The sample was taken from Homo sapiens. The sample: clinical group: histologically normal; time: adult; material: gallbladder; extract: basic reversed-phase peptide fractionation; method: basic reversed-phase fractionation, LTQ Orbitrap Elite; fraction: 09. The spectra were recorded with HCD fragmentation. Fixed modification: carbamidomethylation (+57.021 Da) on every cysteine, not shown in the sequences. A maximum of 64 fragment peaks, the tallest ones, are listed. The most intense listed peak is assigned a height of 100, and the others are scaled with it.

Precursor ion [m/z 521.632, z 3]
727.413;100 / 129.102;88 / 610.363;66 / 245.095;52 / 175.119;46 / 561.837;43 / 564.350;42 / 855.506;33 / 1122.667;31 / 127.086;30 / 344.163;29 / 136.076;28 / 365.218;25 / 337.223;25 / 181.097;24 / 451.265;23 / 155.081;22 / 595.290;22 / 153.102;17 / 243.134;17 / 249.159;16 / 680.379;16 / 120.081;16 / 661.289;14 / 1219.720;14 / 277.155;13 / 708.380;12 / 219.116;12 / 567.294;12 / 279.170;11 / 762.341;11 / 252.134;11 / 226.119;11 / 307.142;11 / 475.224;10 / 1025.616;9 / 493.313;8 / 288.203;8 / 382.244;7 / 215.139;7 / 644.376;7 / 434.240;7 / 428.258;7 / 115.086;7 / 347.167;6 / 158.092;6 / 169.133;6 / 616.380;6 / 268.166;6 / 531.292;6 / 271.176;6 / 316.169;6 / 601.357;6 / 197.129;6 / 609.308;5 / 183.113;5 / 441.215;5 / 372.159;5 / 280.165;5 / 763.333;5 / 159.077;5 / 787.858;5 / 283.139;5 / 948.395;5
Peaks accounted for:
175.119  y1 +R
288.203  y2 +L
451.265  y3 +Y
564.350  y4 +L
727.413  y5 +Y
855.506  y6 +K
428.258  y6 2+
1025.616  y8 +GI
1122.667  y9 +P
561.837  y9 2+
1219.720  y10 +P
610.363  y10 2+
245.095  b2 +PM(+15.99)
344.163  b3 +V
441.215  b4 +P
595.290  b6 +PG
708.380  b7 +I
158.092  y1-NH3
271.176  y2-NH3
434.240  y3-NH3
181.097  b2-CH4SO
280.165  b3-CH4SO
531.292  b6-CH4SO
644.376  b7-CH4SO
316.169  a3
567.294  a6
680.379  a7
127.086  int(PG-CO)
155.081  int(PG)
169.133  int(VP-CO)
197.129  int(VP)
249.159  int(YL-CO)
252.134  int(PPG)
268.166  int(PGI)
277.155  int(YL)
365.218  int(PPGI)
493.313  int(PPGIK)
136.076  imm. Y
Rank 1: PM(+15.99)VPPGIKYLYLR
Estimated probability: 99%
Not ruled out: none
Molecular formula: C75H119N17O17S
Calculated monoisotopic mass: 1561.8691 Da
Bond coverage: 11 of 12
Protein: Lumican (LUM, P51884)
Species: Homo sapiens
Order not shown by the fragments: P1-M2